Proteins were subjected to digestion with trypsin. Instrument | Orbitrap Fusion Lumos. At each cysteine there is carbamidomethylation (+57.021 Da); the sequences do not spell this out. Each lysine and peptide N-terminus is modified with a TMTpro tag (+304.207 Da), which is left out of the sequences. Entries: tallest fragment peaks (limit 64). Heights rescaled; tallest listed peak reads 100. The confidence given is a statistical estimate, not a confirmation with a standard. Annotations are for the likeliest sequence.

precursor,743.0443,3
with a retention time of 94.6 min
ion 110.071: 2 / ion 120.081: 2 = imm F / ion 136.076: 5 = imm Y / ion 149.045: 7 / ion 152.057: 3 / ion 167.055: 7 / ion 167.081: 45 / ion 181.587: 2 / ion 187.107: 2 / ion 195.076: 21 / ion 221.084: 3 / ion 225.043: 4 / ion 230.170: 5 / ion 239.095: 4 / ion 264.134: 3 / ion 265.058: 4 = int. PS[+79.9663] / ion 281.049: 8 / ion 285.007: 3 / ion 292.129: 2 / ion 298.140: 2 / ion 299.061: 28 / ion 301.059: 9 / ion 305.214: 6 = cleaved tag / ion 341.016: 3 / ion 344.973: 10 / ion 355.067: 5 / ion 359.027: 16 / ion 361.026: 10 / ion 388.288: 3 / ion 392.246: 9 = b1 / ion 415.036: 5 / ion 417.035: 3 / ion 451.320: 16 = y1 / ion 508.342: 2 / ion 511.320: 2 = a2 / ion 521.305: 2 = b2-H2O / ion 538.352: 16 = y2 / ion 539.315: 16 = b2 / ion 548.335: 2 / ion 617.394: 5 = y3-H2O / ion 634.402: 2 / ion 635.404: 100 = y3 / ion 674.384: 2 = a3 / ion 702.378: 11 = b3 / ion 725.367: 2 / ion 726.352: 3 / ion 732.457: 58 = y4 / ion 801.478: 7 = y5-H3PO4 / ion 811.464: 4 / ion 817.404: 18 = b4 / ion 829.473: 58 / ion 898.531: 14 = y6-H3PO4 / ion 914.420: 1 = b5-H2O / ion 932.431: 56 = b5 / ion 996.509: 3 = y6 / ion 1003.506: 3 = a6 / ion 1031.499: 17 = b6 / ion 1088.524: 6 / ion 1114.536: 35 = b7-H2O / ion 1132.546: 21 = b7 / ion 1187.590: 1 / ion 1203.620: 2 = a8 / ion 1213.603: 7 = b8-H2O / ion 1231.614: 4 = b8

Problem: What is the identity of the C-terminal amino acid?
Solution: K, that is, lysine.

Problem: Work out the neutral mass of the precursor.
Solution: 2226.111 Da, the result of (m/z minus 1.00728) times 3.

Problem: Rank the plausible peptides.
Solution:
#1 SFYDDVTVPS[+79.9663]PPSK, 99%

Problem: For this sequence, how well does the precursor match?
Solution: +0.2 ppm, based on a calculated m/z of 743.0442.